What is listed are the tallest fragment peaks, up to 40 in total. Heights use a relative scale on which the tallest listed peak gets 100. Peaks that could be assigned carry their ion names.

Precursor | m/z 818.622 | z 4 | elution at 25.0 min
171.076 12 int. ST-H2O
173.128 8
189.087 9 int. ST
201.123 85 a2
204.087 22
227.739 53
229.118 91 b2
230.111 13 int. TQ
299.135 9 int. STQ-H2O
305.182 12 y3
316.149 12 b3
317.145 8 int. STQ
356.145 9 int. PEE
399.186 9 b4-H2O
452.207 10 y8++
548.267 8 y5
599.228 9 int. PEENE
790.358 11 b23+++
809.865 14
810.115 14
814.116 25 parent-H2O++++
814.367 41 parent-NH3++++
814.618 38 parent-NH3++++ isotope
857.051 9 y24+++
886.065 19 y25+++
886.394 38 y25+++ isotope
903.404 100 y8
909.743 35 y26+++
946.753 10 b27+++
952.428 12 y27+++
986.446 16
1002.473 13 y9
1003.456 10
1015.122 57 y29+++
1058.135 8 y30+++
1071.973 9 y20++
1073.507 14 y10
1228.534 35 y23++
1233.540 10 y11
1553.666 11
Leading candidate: VESTQASLPSEHSSLSSSSHC(+57.02)AVPEENESAK - almost certain, 99%
Modified residues: carbamidomethylation on C21; Molecular formula: C132H211N39O56S; Matched intensity: 84%; Backbone bonds with an ion: 16 of 30; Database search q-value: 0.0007; Observed mass: 3270.459 Da

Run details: The enzyme used for digestion was trypsin. Spectra were acquired by HCD fragmentation.